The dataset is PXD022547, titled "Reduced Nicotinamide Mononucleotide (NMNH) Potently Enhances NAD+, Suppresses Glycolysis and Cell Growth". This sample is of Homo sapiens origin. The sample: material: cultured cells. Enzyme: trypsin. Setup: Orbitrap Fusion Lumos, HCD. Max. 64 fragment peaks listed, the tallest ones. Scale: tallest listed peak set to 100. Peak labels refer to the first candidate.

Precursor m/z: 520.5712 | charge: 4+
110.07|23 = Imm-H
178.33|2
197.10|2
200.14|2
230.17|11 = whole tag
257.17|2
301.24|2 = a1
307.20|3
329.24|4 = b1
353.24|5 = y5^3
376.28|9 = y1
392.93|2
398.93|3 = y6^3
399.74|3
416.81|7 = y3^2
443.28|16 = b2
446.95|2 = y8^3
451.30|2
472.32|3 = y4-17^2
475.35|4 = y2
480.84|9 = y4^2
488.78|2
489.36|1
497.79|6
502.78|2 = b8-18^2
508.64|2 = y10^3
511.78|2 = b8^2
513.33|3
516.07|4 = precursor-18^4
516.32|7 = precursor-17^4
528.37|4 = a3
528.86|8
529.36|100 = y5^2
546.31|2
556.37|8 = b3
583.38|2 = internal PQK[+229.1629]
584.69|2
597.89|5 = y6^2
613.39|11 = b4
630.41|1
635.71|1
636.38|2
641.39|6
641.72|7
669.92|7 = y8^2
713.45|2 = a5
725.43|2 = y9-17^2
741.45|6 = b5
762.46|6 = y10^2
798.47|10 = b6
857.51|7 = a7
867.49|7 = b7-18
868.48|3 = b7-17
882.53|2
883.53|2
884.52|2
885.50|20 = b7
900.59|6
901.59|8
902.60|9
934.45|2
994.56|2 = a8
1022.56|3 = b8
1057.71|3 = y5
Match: [+229.1629]-VNIGQGSHPQK[+229.1629]VK[+229.1629] (prob. 99%)
Modified residues: a TMT 6/10/11-plex tag on the N-terminus, a TMT 6/10/11-plex tag on K11 and a TMT 6/10/11-plex tag on K13
Monoisotopic mass: 2078.2569 Da
Precursor mass error: -0.6 ppm
Explained intensity: 78%
Source protein: Filamin-B (FLNB, O75369)
Taxon: Homo sapiens
Precursor neutral mass: 2078.256 Da
Order not shown by the fragments: none